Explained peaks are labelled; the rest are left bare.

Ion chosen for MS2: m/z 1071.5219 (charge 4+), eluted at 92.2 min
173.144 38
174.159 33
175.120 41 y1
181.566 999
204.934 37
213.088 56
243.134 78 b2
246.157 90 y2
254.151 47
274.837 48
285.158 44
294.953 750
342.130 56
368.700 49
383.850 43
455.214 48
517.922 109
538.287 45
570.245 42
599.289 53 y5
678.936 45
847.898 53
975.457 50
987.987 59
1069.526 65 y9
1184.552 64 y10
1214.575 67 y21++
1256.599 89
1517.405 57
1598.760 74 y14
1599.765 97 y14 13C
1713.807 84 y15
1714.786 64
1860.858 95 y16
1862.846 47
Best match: IEAEK[Acetyl]NVK[Acetyl]TVDESNVDPDELLFDTELADEDLLTHDAR
Confidence: outside chance
Could also be: none close
Observed mass: 4282.058 Da

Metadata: The biological source of the sample is Saccharomyces cerevisiae. Experimental condition: material: cells; medium: medium lacking leucine and uracil. The protein sample was treated with trypsin for digestion. Note that the data were acquired on Orbitrap Eclipse with HCD fragmentation.